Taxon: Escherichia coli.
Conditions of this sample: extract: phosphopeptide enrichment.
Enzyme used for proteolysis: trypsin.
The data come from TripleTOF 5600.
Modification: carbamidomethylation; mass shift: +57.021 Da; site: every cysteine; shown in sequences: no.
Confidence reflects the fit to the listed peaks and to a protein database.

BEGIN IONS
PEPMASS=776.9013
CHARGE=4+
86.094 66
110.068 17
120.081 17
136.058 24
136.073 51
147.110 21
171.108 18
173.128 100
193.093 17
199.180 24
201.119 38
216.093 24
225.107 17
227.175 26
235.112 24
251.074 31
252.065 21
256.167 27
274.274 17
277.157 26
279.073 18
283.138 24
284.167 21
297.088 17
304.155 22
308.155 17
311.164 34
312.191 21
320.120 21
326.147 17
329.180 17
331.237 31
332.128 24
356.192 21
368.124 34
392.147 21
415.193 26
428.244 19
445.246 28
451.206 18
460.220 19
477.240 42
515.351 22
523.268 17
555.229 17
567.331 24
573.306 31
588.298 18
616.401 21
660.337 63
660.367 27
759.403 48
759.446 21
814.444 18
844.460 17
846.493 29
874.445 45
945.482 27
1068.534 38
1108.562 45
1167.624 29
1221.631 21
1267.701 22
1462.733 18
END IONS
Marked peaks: {"imm L/I": 86.094, "imm Y": 136.073, "a2": 193.093, "int. SQL": 329.180, "int. NLQ": 356.192, "b3": 368.124, "int. IVSQ": 428.244, "y4": 445.246, "y5": 573.306, "y6": 660.337, "y7": 759.403, "y8": 874.445, "y9": 945.482, "y11": 1221.631}
Rank 1: GYM[+15.9949]VGPNGPVNLQIIVSQLYADVSQGNVR (good, 90%)
Modified residues: oxidation on M3
Calculated monoisotopic mass: 3103.5761 Da
Bond coverage: 8 of 28
Observed mass: 3103.576 Da